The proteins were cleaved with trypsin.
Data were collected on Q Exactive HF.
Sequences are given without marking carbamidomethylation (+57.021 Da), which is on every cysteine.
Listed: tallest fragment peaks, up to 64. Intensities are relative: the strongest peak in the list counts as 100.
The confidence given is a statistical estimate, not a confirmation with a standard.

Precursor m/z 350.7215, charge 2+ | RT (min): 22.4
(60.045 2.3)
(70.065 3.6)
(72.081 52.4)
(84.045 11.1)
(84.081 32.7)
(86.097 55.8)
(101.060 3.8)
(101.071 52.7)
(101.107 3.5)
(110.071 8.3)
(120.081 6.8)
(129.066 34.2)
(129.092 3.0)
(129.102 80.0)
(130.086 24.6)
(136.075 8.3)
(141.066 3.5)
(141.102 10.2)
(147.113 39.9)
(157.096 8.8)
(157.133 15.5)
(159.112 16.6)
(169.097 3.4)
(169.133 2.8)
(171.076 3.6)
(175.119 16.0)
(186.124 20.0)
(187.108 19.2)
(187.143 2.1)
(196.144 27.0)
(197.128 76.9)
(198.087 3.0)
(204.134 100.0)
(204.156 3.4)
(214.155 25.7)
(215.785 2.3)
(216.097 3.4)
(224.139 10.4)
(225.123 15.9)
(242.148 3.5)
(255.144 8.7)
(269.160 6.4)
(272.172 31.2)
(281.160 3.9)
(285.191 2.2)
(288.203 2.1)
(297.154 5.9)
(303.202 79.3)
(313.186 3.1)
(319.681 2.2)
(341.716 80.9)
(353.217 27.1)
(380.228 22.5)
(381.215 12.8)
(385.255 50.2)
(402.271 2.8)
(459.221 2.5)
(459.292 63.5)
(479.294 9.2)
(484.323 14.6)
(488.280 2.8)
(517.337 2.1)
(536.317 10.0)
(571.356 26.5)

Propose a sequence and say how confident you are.
QLGVVGK
Match probability: 99%

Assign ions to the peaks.
m/z 147.113: y_1+ +K
m/z 204.134: y_2+ +G
m/z 303.202: y_3+ +V
m/z 402.271: y_4+ +V
m/z 459.292: y_5+ +G
m/z 242.148: b_2+ +QL
m/z 129.102: y_1-H2O+
m/z 130.086: y_1-NH3+
m/z 186.124: y_2-H2O+
m/z 187.108: y_2-NH3+
m/z 285.191: y_3-H2O+
m/z 224.139: b_2-H2O+
m/z 225.123: b_2-NH3+
m/z 281.160: b_3-H2O+
m/z 380.228: b_4-H2O+
m/z 381.215: b_4-NH3+
m/z 479.294: b_5-H2O+
m/z 536.317: b_6-H2O+
m/z 101.071: a_1+
m/z 214.155: a_2+
m/z 341.716: p-H2O++
m/z 157.096: int(GV)
m/z 313.186: int(GVVG)
m/z 72.081: imm. V
m/z 84.045: imm. Q-NH3
m/z 84.081: imm. K-NH3
m/z 86.097: imm. L/I
m/z 101.107: imm. K
Likely co-fragmented peptide: GASVIPR, 2+, precursor 350.21. Ions: b_2+ 129.066, y_1+ 175.119, b_3+ 216.097, y_2+ 272.172, y_3+ 385.255, y_4+ 484.323, y_5+ 571.356